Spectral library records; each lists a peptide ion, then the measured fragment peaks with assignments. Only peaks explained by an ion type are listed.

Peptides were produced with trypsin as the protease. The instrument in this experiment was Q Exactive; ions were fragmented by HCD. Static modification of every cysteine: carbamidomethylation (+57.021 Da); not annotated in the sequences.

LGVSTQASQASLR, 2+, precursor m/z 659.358
101.071 24 imm. Q
143.117 19 a2
171.112 34 b2
175.118 68 y1
226.117 22 internal GVS-H2O
244.128 21 internal GVS
270.180 29 b3
288.201 14 y2
357.212 14 b4
375.234 19 y3
661.359 87 y6
732.397 100 y7
860.452 83 y8
961.503 59 y9
1012.492 13 b11-H2O
1048.535 95 y10
Match confidence: 0.99

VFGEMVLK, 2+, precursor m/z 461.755
72.081 100 imm. V
84.045 6 imm. E-H2O
84.081 8 imm. K-NH3
86.097 58 imm. L/I
102.055 6 imm. E
104.053 5 imm. M
120.081 82 imm. F
129.102 10 y1-H2O
130.086 4 y1-NH3
147.112 10 y1
219.148 51 a2
247.143 9 b2
260.196 10 y2
318.110 10 internal GEM
334.138 5 internal FGE
359.264 4 y3
417.178 8 internal GEMV
490.301 5 y4
676.366 44 y6
823.433 21 y7
Match confidence: 0.99